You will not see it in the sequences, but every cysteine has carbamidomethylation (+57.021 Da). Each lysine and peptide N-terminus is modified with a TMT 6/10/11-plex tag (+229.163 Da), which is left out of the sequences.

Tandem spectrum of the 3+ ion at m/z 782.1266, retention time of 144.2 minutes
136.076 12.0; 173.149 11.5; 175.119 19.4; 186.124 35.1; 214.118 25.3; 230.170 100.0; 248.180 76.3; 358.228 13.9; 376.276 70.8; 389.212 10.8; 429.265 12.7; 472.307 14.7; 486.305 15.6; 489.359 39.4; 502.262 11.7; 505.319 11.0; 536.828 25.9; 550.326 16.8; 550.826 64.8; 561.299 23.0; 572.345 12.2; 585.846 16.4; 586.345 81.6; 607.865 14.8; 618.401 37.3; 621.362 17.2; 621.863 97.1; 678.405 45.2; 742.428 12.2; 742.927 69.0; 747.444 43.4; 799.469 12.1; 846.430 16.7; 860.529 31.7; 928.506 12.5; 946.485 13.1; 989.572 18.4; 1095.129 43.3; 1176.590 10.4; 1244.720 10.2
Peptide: QKQQEAALELEELK - 0.99
PTMs: only the fixed ones; Monoisotopic mass: 2343.3618 Da; Cleavages seen: 11 of 13; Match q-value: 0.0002; From protein: Caldesmon (CALD1, Q05682); Taxon: Homo sapiens; Precursor neutral mass: 2343.358 Da; Stretches of unproven order: K2-Q4
Interpreted peaks: {"376.276": "y1+", "489.359": "y2+", "618.401": "y3+", "747.444": "y4+", "860.529": "y5+", "989.572": "y6+", "1244.720": "y9+", "358.228": "b1+", "486.305": "b4++", "550.826": "b5++", "586.345": "b6++", "621.863": "b7++", "678.405": "b8++", "742.927": "b9++", "799.469": "b10++", "928.506": "b12++", "230.170": "tag ion"}

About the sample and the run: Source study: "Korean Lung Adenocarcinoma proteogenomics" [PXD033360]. Taxon: Homo sapiens. Sample conditions: material: lung tissue; clinical group: never-smoker lung adenocarcinoma without EGFR or ALK alteration; extract: tryptic peptides, high-pH reversed-phase fraction, global proteome; fraction: 10. Proteins were subjected to digestion with trypsin. Instrument and fragmentation method: Q Exactive, HCD.